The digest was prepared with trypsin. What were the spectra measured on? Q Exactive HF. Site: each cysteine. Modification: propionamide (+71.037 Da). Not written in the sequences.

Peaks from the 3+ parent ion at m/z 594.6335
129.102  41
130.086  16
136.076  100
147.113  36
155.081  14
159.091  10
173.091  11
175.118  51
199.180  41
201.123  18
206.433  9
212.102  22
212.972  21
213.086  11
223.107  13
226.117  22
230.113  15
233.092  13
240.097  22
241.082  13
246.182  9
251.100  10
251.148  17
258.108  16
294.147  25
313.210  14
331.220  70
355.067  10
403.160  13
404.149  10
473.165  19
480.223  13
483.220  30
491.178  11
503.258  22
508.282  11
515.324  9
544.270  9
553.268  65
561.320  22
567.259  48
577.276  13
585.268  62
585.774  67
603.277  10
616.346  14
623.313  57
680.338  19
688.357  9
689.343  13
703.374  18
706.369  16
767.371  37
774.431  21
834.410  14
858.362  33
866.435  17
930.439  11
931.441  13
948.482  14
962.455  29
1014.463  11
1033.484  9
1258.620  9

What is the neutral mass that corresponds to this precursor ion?
Evaluating 3 × (m/z − 1.00728) gives 1780.879 Da.

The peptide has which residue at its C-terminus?
K (lysine).

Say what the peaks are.
147.113 -> y1 +K, 246.182 -> y2 +V, 561.320 -> y5 +SEV, 774.431 -> y7 +NV, 948.482 -> y8 +C, 251.148 -> b2 +HI, 508.282 -> b5 +GSI, 623.313 -> b6 +D, 834.410 -> b8 +PN, 129.102 -> y1-18, 130.086 -> y1-17, 931.441 -> y8-17

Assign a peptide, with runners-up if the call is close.
HIGSIDPNCNVSEVVK (prob. 99%)
Likely also present: QEYSLSWM[Oxidation]K, 2+, precursor 594.27. Ions: 258.108 -> b2, 294.147 -> y2, 480.223 -> y3, 567.259 -> y4, 680.338 -> y5, 767.371 -> y6, 930.439 -> y7